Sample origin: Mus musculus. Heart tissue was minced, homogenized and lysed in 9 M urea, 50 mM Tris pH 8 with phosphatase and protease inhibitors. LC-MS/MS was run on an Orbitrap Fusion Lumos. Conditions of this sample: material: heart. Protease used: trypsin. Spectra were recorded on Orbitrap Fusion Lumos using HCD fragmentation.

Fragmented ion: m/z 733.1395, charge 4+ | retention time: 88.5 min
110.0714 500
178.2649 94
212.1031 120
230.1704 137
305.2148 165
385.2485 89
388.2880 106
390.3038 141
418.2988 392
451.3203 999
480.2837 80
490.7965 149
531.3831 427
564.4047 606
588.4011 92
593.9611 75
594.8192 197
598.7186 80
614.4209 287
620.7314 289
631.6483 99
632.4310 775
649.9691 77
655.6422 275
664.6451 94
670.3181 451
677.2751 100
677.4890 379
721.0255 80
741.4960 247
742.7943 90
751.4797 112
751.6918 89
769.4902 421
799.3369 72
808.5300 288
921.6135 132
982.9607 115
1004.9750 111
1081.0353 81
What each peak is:
mz,ion
451.3203,y1
564.4047,y2
677.4890,y3
808.5300,y4
921.6135,y5
1081.0353,y16^2+
418.2988,b1
531.3831,b2
632.4310,b3
769.4902,b4
385.2485,b4^2+
490.7965,b6^2+
1004.9750,b15^2+
614.4209,b3-H2O
751.4797,b4-H2O
390.3038,a1
741.4960,a4
212.1031,internal PN
110.0714,H immonium
305.2148,whole tag
Best candidate: [+304.2071]-IITHPNFNGNTLDNDIMLIK[+304.2071] and a calcium ion in place of two protons (+37.947 Da), position not fixed by the fragments (90%)
Measured neutral mass: 2928.529 Da